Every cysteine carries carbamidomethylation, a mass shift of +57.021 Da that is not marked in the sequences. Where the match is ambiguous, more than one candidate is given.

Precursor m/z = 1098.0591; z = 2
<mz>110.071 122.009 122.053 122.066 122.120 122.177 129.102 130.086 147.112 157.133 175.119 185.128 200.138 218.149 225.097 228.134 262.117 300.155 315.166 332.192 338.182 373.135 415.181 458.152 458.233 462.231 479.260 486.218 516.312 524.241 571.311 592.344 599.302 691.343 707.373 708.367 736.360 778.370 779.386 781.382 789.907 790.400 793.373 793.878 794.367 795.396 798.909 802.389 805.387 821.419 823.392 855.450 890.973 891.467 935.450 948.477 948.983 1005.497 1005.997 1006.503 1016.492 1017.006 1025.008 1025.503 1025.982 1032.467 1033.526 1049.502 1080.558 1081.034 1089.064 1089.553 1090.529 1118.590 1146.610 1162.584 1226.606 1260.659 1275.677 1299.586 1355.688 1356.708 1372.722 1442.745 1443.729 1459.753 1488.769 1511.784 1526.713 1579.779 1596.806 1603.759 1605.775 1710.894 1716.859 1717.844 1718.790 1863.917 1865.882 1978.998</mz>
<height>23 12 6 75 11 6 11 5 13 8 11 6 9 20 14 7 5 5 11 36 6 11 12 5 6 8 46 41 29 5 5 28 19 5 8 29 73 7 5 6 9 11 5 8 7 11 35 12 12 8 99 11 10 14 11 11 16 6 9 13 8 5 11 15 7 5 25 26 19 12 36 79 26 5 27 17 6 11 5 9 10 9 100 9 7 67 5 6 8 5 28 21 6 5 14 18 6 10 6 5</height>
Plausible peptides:
  AIDDALHSPLLNNNDIFNAK (0.99)
Modifications: none
Molecular formula: C96H151N27O32
Error: +0.8 ppm
Intensity explained: 74%
Bonds covered: 18 of 19
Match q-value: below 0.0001
Precursor neutral mass: 2194.104 Da
Stretches of unproven order: A1-I2
Identified fragments: 110.071 imm H | 129.102 y1-H2O | 130.086 y1-NH3 | 147.112 y1 | 157.133 a2 | 185.128 b2 | 200.138 y2-H2O | 218.149 y2 | 225.097 internal-HS | 228.134 internal-LN | 262.117 internal-FN | 300.155 b3 | 315.166 y3-NH3 | 332.192 y3 | 338.182 internal-LHS | 415.181 b4 | 462.231 y4-NH3 | 479.260 y4 | 486.218 b5 | 571.311 a6 | 592.344 y5 | 599.302 b6 | 707.373 y6 | 708.367 a7 | 736.360 b7 | 789.907 y14-H2O²⁺ | 790.400 y14-NH3²⁺ | 793.373 b15-H2O²⁺ | 793.878 b15-NH3²⁺ | 795.396 a8 | 798.909 y14²⁺ | 802.389 b15²⁺ | 805.387 b8-H2O | 821.419 y7 | 823.392 b8 | 855.450 y15²⁺ | 890.973 y16²⁺ | 891.467 y16²⁺ M+1 | 935.450 y8 | 948.477 y17²⁺ | 948.983 y17²⁺ M+1 | 1005.997 y18²⁺ | 1006.503 y18²⁺ M+1 | 1016.492 b19-NH3²⁺ | 1025.008 b19²⁺ | 1025.503 b19²⁺ M+1 | 1032.467 y9-NH3 | 1033.526 b10 | 1049.502 y9 | 1089.553 p-NH3²⁺ | 1146.610 b11 | 1162.584 y10 | 1260.659 b12 | 1275.677 y11 | 1355.688 y12-NH3 | 1372.722 y12 | 1459.753 y13 | 1579.779 y14-NH3 | 1596.806 y14 | 1603.759 b15 | 1716.859 b16 | 1863.917 b17

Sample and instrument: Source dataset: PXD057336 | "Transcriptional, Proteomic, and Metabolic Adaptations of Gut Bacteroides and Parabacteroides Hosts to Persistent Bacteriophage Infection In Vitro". Proteolysis: trypsin. Note that the data were acquired on Orbitrap Exploris 480 with HCD fragmentation.